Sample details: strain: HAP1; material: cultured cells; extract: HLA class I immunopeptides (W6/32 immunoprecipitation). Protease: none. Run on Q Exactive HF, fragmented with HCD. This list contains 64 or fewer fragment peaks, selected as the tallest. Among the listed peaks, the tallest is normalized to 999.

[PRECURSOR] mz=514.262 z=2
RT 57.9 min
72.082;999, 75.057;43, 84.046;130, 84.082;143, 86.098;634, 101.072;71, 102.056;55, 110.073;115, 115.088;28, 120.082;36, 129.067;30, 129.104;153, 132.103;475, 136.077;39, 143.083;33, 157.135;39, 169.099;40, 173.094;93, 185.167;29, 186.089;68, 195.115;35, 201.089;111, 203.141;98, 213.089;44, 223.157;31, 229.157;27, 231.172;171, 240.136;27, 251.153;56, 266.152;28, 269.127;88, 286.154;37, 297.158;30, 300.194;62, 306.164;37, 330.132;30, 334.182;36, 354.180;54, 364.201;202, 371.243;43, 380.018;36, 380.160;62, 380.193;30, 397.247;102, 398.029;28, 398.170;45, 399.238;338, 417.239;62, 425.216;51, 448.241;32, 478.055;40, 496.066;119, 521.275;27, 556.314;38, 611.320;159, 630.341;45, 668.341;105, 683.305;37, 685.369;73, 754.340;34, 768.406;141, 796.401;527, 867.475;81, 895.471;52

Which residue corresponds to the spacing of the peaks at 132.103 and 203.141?
The step is 71.038; alanine (A) has residue mass 71.037 and matches it.

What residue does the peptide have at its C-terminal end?
L/I, that is, leucine or isoleucine.

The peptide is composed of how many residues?
It contains 12 residues.

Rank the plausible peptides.
AEEAAGPGAAAL (confident)

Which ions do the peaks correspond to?
86.098	imm L/I
132.103	y1
84.046	imm E-18
201.089	b2
203.141	y2
173.094	a2
102.056	imm E
556.314	y7
683.305	b8
754.340	b9
330.132	b3
297.158	int. AAGP